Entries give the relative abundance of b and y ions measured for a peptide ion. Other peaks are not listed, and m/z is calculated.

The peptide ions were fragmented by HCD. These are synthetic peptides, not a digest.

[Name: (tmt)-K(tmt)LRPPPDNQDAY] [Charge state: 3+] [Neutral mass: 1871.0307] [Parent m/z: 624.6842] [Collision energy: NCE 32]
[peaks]
• 182.081 — 28 "y1"
• 253.118 — 8 "y2"
• 428.810 — 8 "b3²⁺"
• 587.428 — 1 "b1"
• 631.903 — 50 "b7²⁺"
• 688.924 — 27 "b8²⁺"
• 752.954 — 14 "b9²⁺"
• 810.467 — 100 "b10²⁺"
• 845.986 — 19 "b11²⁺"
• 856.613 — 4 "b3"
• 1016.432 — 1 "y9"

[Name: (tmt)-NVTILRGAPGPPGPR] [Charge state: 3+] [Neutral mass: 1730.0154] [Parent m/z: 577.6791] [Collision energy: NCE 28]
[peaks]
• 175.119 — 14 "y1"
• 262.153 — 11 "y5²⁺"
• 272.172 — 3 "y2"
• 339.190 — 21 "y7²⁺"
• 344.213 — 9 "b1"
• 426.246 — 4 "y4"
• 443.282 — 9 "b2"
• 463.803 — 25 "b6²⁺"
• 492.314 — 7 "b7²⁺"
• 523.299 — 11 "y5"
• 527.832 — 21 "b8²⁺"
• 537.812 — 3 "y11²⁺"
• 544.329 — 18 "b3"
• 580.320 — 14 "y6"
• 594.354 — 5 "y12²⁺"
• 604.869 — 100 "b10²⁺"
• 644.878 — 13 "y13²⁺"
• 653.396 — 17 "b11²⁺"
• 657.413 — 31 "b4"
• 677.373 — 57 "y7"
• 694.412 — 13 "y14²⁺"
• 701.922 — 5 "b12²⁺"
• 730.433 — 51 "b13²⁺"
• 748.410 — 7 "y8"
• 770.497 — 11 "b5"
• 778.959 — 11 "b14²⁺"
• 805.432 — 42 "y9"
• 1054.657 — 3 "b8"
• 1208.731 — 2 "b10"

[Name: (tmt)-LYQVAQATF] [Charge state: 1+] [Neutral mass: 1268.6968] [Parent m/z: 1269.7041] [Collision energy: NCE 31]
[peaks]
• 267.134 — 1 "y2"
• 343.254 — 26 "b1"
• 506.318 — 31 "b2"
• 634.376 — 100 "b3"
• 733.445 — 80 "b4"
• 804.482 — 66 "b5"
• 932.540 — 75 "b6"
• 1003.577 — 47 "b7"
• 1104.625 — 19 "b8"

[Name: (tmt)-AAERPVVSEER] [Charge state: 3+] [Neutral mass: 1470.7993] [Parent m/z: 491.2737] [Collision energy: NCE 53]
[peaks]
• 175.119 — 100 "y1"
• 301.207 — 55 "b1"
• 304.162 — 59 "y2"
• 329.198 — 10 "b4²⁺"
• 372.244 — 63 "b2"
• 377.724 — 3 "b5²⁺"
• 427.258 — 9 "b6²⁺"
• 433.204 — 5 "y3"
• 476.793 — 2 "b7²⁺"
• 501.287 — 37 "b3"
• 520.236 — 17 "y4"
• 520.309 — 2 "b8²⁺"
• 619.305 — 19 "y5"
• 718.373 — 8 "y6"
• 815.426 — 16 "y7"

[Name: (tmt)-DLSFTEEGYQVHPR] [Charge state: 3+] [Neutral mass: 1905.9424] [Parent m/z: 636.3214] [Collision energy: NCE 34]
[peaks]
• 175.119 — 15 "y1"
• 205.119 — 4 "y3²⁺"
• 272.172 — 61 "y2"
• 345.197 — 8 "b1"
• 400.214 — 3 "y6²⁺"
• 409.231 — 36 "y3"
• 428.725 — 4 "y7²⁺"
• 458.281 — 14 "b2"
• 508.299 — 33 "y4"
• 545.313 — 48 "b3"
• 636.358 — 100 "y5"
• 692.382 — 44 "b4"
• 793.429 — 26 "b5"
• 799.421 — 17 "y6"
• 856.442 — 44 "y7"
• 922.472 — 25 "b6"
• 985.485 — 24 "y8"
• 1051.515 — 13 "b7"
• 1108.536 — 22 "b8"
• 1114.528 — 11 "y9"
• 1215.575 — 5 "y10"
• 1271.599 — 6 "b9"
• 1399.658 — 4 "b10"
• 1498.726 — 4 "b11"

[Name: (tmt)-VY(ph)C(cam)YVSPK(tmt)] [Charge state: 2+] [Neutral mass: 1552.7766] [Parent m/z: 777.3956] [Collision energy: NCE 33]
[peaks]
• 329.239 — 36 "b1"
• 376.276 — 23 "y1"
• 473.328 — 100 "y2"
• 560.361 — 55 "y3"
• 572.268 — 12 "b2"
• 659.429 — 13 "y4"
• 732.299 — 8 "b3"
• 822.492 — 7 "y5"
• 895.362 — 12 "b4"
• 982.523 — 6 "y6"
• 994.431 — 21 "b5"
• 1081.463 — 10 "b6"
• 1178.516 — 1 "b7"
• 1225.553 — 7 "y7"

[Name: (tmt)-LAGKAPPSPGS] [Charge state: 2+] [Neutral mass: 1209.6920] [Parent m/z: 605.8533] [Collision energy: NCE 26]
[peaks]
• 260.124 — 72 "y3"
• 384.252 — 11 "b6²⁺"
• 432.779 — 11 "b7²⁺"
• 444.209 — 6 "y5"
• 476.295 — 47 "b8²⁺"
• 524.821 — 7 "b9²⁺"
• 541.262 — 73 "y6"
• 553.332 — 12 "b10²⁺"
• 599.408 — 15 "b4"
• 612.299 — 7 "y7"
• 670.445 — 91 "b5"
• 767.498 — 10 "b6"
• 951.582 — 100 "b8"

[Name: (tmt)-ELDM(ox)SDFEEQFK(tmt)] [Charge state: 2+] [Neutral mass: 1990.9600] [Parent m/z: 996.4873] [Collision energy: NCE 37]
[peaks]
• 359.213 — 68 "b1"
• 376.276 — 53 "y1"
• 472.297 — 27 "b2"
• 523.344 — 36 "y2"
• 587.324 — 100 "b3"
• 651.403 — 29 "y3"
• 734.359 — 2 "b4"
• 780.445 — 26 "y4"
• 909.488 — 14 "y5"
• 936.418 — 8 "b6"
• 1056.556 — 33 "y6"
• 1083.487 — 2 "b7"
• 1171.583 — 17 "y7"
• 1212.529 — 3 "b8"
• 1258.615 — 15 "y8"
• 1405.651 — 15 "y9"

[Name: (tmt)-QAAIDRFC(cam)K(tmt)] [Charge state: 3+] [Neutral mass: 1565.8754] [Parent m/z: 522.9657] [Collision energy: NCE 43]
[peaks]
• 120.081 — 42 "imm F"
• 268.657 — 4 "y2²⁺"
• 342.191 — 3 "y3²⁺"
• 358.229 — 63 "b1"
• 376.276 — 76 "y1"
• 420.242 — 59 "y4²⁺"
• 429.266 — 71 "b2"
• 442.761 — 18 "b6²⁺"
• 477.755 — 4 "y5²⁺"
• 500.303 — 100 "b3"
• 534.297 — 4 "y6²⁺"
• 536.306 — 69 "y2"
• 569.816 — 5 "y7²⁺"
• 596.311 — 3 "b8²⁺"
• 613.387 — 26 "b4"
• 683.375 — 44 "y3"
• 728.414 — 33 "b5"
• 839.476 — 5 "y4"
• 1209.661 — 3 "y8"

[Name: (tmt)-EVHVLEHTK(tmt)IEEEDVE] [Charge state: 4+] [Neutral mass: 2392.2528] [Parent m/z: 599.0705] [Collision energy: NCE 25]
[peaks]
• 148.060 — 20 "y1"
• 247.129 — 4 "y2"
• 298.174 — 2 "b3²⁺"
• 347.708 — 1 "b4²⁺"
• 468.771 — 1 "b6²⁺"
• 511.305 — 3 "b9³⁺"
• 537.301 — 4 "b7²⁺"
• 548.999 — 3 "b10³⁺"
• 587.825 — 1 "b8²⁺"
• 592.014 — 5 "b11³⁺"
• 595.340 — 1 "b3"
• 635.028 — 4 "b12³⁺"
• 678.042 — 7 "b13³⁺"
• 716.384 — 100 "b14³⁺"
• 749.407 — 28 "b15³⁺"

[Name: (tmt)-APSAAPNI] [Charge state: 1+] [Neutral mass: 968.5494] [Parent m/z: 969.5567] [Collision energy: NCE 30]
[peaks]
• 301.207 — 18 "b1"
• 343.198 — 17 "y3"
• 398.260 — 1 "b2"
• 414.235 — 3 "y4"
• 485.292 — 5 "b3"
• 556.329 — 26 "b4"
• 627.366 — 100 "b5"
• 669.357 — 38 "y7"
• 724.419 — 1 "b6"
• 838.462 — 7 "b7"